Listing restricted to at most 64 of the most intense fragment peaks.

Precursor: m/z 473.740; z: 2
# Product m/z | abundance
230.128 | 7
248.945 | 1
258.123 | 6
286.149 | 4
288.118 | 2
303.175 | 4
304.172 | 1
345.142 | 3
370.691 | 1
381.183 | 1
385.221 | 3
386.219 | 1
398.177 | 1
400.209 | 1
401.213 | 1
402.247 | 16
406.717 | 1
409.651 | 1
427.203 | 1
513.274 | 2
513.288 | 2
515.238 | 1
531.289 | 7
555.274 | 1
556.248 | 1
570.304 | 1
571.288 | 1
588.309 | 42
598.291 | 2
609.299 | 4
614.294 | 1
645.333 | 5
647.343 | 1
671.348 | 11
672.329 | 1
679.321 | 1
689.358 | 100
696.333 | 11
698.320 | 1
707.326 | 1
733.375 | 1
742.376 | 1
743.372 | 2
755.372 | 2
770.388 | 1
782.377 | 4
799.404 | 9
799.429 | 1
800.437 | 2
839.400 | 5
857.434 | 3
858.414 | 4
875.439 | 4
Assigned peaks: y3 (303.175); y4 (402.247); y5 (531.289); y6 (588.309); y7 (689.358); y8 (875.439); b2 (258.123); y3-17 (286.149); y4-17 (385.221); y5-18 (513.274); y6-18 (570.304); y6-17 (571.288); y7-18 (671.348); y7-17 (672.329); y8-18 (857.434); y8-17 (858.414); b4-18 (398.177); a2 (230.128); internal TGE (288.118)
Assignment: AWTGEVGAR (0.99)
Modifications: none
Molecular formula: C41H63N13O13
Calculated monoisotopic mass: 945.4668 Da
Bond coverage: 6 of 8
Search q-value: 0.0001
Species: Caulobacter vibrioides
Precursor neutral mass: 945.465 Da

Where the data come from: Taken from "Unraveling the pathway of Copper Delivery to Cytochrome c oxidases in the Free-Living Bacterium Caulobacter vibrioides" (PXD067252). Source species: Caulobacter vibrioides NA1000. Recorded for this sample: strain: NA1000; material: whole cells. Digestion of the proteins employed trypsin. Run on timsTOF Pro.